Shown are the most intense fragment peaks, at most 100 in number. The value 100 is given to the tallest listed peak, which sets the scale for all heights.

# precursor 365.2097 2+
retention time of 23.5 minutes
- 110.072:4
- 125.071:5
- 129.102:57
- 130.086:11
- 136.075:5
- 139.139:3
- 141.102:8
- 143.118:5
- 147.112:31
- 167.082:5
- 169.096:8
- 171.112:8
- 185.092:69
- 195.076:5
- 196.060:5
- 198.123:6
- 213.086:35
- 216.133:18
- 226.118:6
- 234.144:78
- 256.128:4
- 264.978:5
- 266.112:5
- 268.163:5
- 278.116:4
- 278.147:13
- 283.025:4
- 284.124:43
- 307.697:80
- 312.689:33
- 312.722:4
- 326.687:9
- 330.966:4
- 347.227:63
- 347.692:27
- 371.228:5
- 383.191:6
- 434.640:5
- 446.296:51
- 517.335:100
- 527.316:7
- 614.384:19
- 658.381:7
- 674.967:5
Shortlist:
1) DPAVISK, 0.99
Monoisotopic mass: 728.4069 Da | Mass error: -2.7 ppm | Matched intensity: 81% | Backbone bonds with an ion: 6 of 6 | Species: Homo sapiens | Order not shown by the fragments: none
Annotation: 517.335: y5, 307.697: y6++, 234.144: y2, 185.092: a2, 347.227: y3, 129.102: y1-H2O, 446.296: y4, 284.124: b3, 213.086: b2, 147.112: y1, 614.384: y6, 216.133: y2-H2O, 130.086: y1-NH3, 171.112: AV internal, 141.102: PA-CO internal, 169.096: PA internal, 383.191: b4, 143.118: AV-CO internal, 371.228: AVIS internal, 195.076: b2-H2O, 266.112: b3-H2O, 268.163: PAV internal, 256.128: a3

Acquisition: The sample material stems from Homo sapiens. enzyme=trypsin. The technique used to fragment the peptides was HCD.